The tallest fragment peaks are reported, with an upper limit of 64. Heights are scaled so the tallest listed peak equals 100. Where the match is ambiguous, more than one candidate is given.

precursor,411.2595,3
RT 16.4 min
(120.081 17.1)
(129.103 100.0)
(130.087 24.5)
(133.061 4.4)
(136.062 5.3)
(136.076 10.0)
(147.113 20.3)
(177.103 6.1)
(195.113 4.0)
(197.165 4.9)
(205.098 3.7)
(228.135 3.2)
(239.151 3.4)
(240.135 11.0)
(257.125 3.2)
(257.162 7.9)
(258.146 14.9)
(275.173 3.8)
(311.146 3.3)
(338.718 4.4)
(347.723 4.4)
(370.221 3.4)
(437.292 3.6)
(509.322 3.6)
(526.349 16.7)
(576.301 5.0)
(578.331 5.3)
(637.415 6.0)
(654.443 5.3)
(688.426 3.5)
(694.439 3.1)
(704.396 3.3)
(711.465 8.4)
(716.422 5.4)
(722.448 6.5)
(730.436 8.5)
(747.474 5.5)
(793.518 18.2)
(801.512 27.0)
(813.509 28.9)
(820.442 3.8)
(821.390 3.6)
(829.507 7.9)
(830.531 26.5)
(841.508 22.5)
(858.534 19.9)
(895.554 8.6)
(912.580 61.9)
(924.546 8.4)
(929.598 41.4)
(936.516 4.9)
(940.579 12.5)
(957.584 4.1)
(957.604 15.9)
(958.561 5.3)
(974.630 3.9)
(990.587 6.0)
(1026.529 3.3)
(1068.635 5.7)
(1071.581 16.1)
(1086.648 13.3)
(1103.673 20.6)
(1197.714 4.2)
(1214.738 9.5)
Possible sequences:
- KIRQKGFVQK: 99%
Formula: C56H98N18O13 | Calculated mass: 1230.7561 Da | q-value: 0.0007 | Source protein: Coiled-coil domain-containing protein 80 (CCDC80, Q76M96) | Position in protein: 271-280 | Precursor neutral mass: 1230.757 Da | Order not shown by the fragments: R3-Q4
Peaks accounted for: immonium F (120.081); y1-H2O (129.103); y1-NH3 (130.087); y1 (147.113); y2-H2O (257.162); y2-NH3 (258.146); y2 (275.173); b6-NH3++ (347.723); b4-NH3 (509.322); b4 (526.349); y5 (578.331); b5-NH3 (637.415); b5 (654.443); b6-NH3 (694.439); b6 (711.465); b7-NH3 (841.508); b7 (858.534); b8-NH3 (940.579); b8 (957.604); y8 (990.587); b9-NH3 (1068.635); y9-NH3 (1086.648); y9 (1103.673)

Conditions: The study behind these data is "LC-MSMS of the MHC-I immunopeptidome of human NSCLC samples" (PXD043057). The sample material stems from Homo sapiens. Recorded for this sample: material: lung tumor tissue; clinical group: non-small cell lung carcinoma; extract: MHC class I immunoprecipitation (W6/32), eluted peptides. No protease digestion was performed before the peptides were measured. Analysis was carried out on orbitrap.